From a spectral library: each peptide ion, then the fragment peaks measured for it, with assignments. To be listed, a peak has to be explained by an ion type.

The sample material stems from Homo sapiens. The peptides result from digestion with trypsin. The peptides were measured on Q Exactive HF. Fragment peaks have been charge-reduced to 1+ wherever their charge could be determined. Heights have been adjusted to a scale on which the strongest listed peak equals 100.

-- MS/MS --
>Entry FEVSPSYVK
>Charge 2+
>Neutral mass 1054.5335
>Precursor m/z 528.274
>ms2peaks
"147.113","24" = y1
"185.093","10" = int(SP)
"246.181","12" = y2
"249.123","100" = a2
"277.117","53" = b2
"330.142","8" = int(PSY-H2O)
"348.157","16" = int(PSY)
"409.244","10" = y3
"447.222","9" = int(PSYV)
"560.279","15" = b5
"575.313","23" = y5-H2O
"593.328","46" = y5
"680.358","38" = y6
"779.431","69" = y7
"908.467","16" = y8
Confidence: very high

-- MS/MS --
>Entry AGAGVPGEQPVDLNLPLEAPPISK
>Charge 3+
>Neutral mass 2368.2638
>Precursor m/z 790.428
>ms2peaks
"186.088","3" = int(GAG)
"200.104","3" = b3
"228.135","3" = int(AGV)
"229.130","4" = a4
"234.145","8" = y2
"254.149","7" = int(GVP)
"257.124","21" = b4
"284.123","6" = int(PGE)
"285.156","7" = int(GAGV)
"308.196","10" = int(PPI)
"311.171","7" = int(GVPG)
"312.153","6" = int(PVD)
"328.197","43" = a5
"340.187","8" = int(PLE)
"343.162","3" = int(DLN)
"356.193","22" = b5
"395.226","5" = int(PPIS)
"411.224","6" = int(PLEA)
"412.181","29" = int(PGEQ)
"444.281","12" = y4
"508.276","5" = int(PLEAP)
"523.324","11" = y5-H2O
"539.286","9" = int(PVDLN)
"541.335","100" = y5
"608.302","7" = int(PGEQPV)
"612.370","26" = y6
"639.306","3" = b8
"652.363","9" = int(PVDLNL)
"741.417","23" = y7
"767.364","8" = b9
"854.502","10" = y8
"951.549","24" = y9
"1078.502","5" = b12
"1191.600","2" = b13
Confidence: very high

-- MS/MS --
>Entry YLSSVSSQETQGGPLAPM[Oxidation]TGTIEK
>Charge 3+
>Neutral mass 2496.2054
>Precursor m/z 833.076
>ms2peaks
"147.113","3" = y1
"155.081","3" = int(GP)
"183.149","14" = int(PL-CO)
"211.144","9" = int(PL)
"212.102","4" = int(GGP)
"216.097","3" = int(SQ)
"230.113","3" = int(TQ)
"245.095","5" = int(PM[Oxidation])
"249.159","26" = a2
"256.128","4" = int(SSV-H2O)
"258.145","3" = y2-H2O
"268.165","2" = int(GPL)
"274.139","2" = int(SSV)
"276.155","3" = y2
"277.154","15" = b2
"282.181","6" = int(PLA)
"364.185","5" = b3
"389.236","2" = y3
"432.171","3" = int(SSQE)
"433.209","5" = b4-H2O
"490.285","2" = y4
"504.211","2" = int(PM[Oxidation]TGT)
"522.294","3" = a5
"532.277","4" = b5-H2O
"547.308","5" = y5
"550.288","4" = b5
"648.358","13" = y6
"731.395","3" = y7-CH4SO
"795.385","4" = y7
"828.445","50" = y8-CH4SO
"874.431","6" = y8-H2O
"892.443","100" = y8
"899.485","13" = y9-CH4SO
"963.478","26" = y9
"1076.567","4" = y10
"1109.620","8" = y11-CH4SO
"1173.615","16" = y11
"1223.662","3" = y13-CH4SO
"1230.632","4" = y12
"1287.656","8" = y13
"1306.582","4" = b13-H2O
"1324.600","5" = b13
Confidence: very high